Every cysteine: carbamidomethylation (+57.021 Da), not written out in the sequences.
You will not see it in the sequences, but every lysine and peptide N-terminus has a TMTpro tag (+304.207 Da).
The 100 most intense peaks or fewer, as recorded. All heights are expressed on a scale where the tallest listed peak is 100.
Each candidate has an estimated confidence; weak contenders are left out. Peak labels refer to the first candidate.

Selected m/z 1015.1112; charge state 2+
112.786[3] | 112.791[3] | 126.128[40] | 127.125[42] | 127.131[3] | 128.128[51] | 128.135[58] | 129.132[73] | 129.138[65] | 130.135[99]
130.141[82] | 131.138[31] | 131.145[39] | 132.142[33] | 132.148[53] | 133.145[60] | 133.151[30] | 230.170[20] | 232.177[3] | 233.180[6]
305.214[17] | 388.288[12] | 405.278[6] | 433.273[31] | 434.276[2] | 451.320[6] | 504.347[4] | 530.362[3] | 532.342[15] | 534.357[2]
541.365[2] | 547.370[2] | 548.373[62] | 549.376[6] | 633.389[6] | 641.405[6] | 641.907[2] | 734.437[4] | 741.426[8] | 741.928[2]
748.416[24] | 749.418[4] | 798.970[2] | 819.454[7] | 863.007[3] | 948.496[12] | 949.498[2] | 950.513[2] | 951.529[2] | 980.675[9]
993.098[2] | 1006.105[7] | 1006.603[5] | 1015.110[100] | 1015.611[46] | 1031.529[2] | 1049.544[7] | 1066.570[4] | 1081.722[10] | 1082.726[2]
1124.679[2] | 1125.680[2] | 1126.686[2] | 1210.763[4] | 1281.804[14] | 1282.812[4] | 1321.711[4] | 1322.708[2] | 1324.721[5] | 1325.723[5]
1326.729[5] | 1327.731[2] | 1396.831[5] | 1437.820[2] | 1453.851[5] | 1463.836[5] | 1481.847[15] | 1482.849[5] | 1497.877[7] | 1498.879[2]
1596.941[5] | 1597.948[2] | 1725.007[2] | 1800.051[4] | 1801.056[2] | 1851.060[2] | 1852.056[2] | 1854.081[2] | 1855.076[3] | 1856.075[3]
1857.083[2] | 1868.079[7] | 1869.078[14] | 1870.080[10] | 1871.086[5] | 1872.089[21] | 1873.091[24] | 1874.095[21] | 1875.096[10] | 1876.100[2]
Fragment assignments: reporter 126.128 | reporter 127.125 | reporter 127.131 | reporter 128.128 | reporter 128.135 | reporter 129.132 | reporter 129.138 | reporter 130.135 | reporter 130.141 | reporter 131.138 | reporter 131.145 | reporter 132.142 | reporter 132.148 | reporter 133.145 | reporter 133.151 | cleaved tag 305.214 | a_1 405.278 | b_1 433.273 | b_1 M+1 434.276 | y_1 451.320 | a_2 504.347 | y_2-H2O 530.362 | b_2 532.342 | int. TK 534.357 | y_2 548.373 | y_2 M+1 549.376 | b_3 633.389 | y_6++ 641.405 | y_6++ M+1 641.907 | int. AETK 734.437 | b_8++ 741.426 | b_8++ M+1 741.928 | b_4 748.416 | b_4 M+1 749.418 | y_9++ 798.970 | b_5 819.454 | b_6 948.496 | b_6 M+1 949.498 | y_3 980.675 | precursor-H2O++ 1006.105 | precursor-H2O++ M+1 1006.603 | precursor++ 1015.110 | precursor++ M+1 1015.611 | b_7-H2O 1031.529 | b_7 1049.544 | y_4 1081.722 | y_4 M+1 1082.726 | y_5 1210.763 | y_6 1281.804 | y_6 M+1 1282.812 | y_7 1396.831 | a_8 1453.851 | b_8-H2O 1463.836 | b_8 1481.847 | b_8 M+1 1482.849 | y_8 1497.877 | y_8 M+1 1498.879 | y_9 1596.941 | y_9 M+1 1597.948
Candidates: {"QVTDAETKPK": "99%"}
Matched intensity: 84%; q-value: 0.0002

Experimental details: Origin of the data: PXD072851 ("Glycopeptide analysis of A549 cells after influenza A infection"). Recorded for this sample: organism: Homo sapiens; influenza A virus; strain: A549; material: cells; fraction: F14. The peptides result from digestion with trypsin. The peptide ions were fragmented by HCD.